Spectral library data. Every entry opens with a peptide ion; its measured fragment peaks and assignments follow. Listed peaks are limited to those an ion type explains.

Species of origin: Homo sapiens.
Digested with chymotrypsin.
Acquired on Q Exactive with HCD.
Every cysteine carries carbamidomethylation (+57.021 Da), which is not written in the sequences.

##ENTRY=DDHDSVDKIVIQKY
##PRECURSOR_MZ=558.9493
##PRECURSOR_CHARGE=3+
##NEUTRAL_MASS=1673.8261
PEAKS
136.076	75 (imm(Y))
182.081	75 (y1)
185.165	36 (int(IV-CO))
213.159	30 (int(IV))
242.150	36 (int(IQ))
244.129	24 (int(DK))
253.093	17 (int(DH))
257.160	23 (int(QK))
310.176	80 (y2)
341.219	23 (int(VIQ))
350.109	13 (b3-H2O)
368.120	31 (b3)
420.223	22 (y3-H2O)
421.208	24 (y3-NH3)
438.234	25 (y3)
482.266	9 (y12^3)
483.147	43 (b4)
504.224	39 (b9-H2O^2)
513.230	43 (b9^2)
551.318	44 (y4)
552.171	16 (b5-H2O)
553.278	11 (prec-NH3^3)
562.764	30 (b10^2)
570.179	38 (b5)
619.307	10 (b11^2)
633.365	12 (y5-NH3)
650.387	73 (y5)
651.236	45 (b6-H2O)
669.246	43 (b6)
763.470	21 (y6)
766.266	11 (b7-H2O)
784.274	100 (b7)
912.369	52 (b8)
1025.448	11 (b9)
1124.526	12 (b10)
Match confidence: 0.99